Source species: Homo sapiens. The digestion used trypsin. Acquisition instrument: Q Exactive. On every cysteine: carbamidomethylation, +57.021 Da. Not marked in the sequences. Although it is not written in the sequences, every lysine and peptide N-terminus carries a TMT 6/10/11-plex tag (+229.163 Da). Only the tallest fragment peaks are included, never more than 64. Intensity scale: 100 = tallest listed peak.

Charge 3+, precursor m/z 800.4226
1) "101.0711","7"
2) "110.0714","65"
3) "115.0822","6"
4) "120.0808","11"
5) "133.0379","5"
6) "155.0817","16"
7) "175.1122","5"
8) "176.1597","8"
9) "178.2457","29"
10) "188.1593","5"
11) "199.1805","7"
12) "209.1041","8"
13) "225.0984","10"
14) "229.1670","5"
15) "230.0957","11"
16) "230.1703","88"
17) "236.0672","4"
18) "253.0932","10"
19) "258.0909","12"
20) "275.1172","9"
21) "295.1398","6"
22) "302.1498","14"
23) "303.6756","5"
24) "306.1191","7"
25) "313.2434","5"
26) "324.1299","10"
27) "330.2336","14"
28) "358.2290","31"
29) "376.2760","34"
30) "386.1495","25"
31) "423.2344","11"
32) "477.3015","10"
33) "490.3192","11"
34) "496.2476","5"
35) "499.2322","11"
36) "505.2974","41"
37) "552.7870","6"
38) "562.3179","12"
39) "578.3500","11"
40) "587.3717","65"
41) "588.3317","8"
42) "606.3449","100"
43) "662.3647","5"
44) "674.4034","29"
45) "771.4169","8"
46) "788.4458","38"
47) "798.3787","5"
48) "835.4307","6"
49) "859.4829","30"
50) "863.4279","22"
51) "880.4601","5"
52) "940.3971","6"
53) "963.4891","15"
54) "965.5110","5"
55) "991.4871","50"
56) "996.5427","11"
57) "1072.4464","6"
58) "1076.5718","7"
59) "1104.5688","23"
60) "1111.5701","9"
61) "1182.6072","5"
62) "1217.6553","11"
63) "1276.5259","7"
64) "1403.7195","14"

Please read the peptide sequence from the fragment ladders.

A neutral mass of 2398.246 Da follows from the precursor at m/z 800.4226 with charge 3+.

y series (read from the C-terminus; start 19.018, water plus a proton):
y1 376.2760: +357.2582 = K(+229.16)
y2 490.3192: +114.0432 = N
y3 587.3717: +97.0525 = P
y4 674.4034: +87.0317 = S
y5 788.4458: +114.0424 = N
y6 859.4829: +71.0371 = A
y7 996.5427: +137.0598 = H
y8 1111.5701: +115.0274 = D
y9 1182.6072: +71.0371 = A
Interval from the last y ion to the full peptide (MH+): 1216.65 = an unresolved gap

b ions read from the N-terminal end; the starting point is a proton (1.007):
b1 358.2290: +357.2217 = Q with the terminal +229.16
b2 505.2974: +147.0684 = F
b3 606.3449: +101.0475 = T
b5 863.4279: +257.0830 = a gap that could be C(+57.02) + P, or E + Q
b6 991.4871: +128.0592 = Q
b7 1104.5688: +113.0817 = L/I
b8 1217.6553: +113.0865 = L/I
b? 1403.7195: +186.0642 = a gap that could be W, or A + D, or E + G

These singly charged ions give only part of the sequence: QFT[gap 257.0830]QLLADHANSPNK. L is written for L/I.

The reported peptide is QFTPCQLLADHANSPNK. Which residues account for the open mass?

257.0830 Da is PC(+57.02), whose residues add up to 257.083.
Whole peptide: calculated 2398.247 Da, measured 2398.246.

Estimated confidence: 0.99
Labelled peaks: 101.07: Imm-Q; 110.07: Imm-H; 120.08: Imm-F; 209.10: internal HA; 225.10: internal DH-28; 230.10: internal PC-28; 230.17: cleaved tag; 253.09: internal DH; 258.09: internal PC; 324.13: internal ADH; 330.23: a1; 358.23: b1; 376.28: y1; 386.15: internal PCQ; 477.30: a2; 490.32: y2; 499.23: internal PCQL; 505.30: b2; 578.35: a3; 587.37: y3; 588.33: b3-18; 606.34: b3; 674.40: y4; 771.42: y5-17; 788.45: y5; 835.43: a5; 859.48: y6; 863.43: b5; 963.49: a6; 991.49: b6; 996.54: y7; 1076.57: a7; 1104.57: b7; 1111.57: y8; 1182.61: y9; 1217.66: b8; 1403.72: b10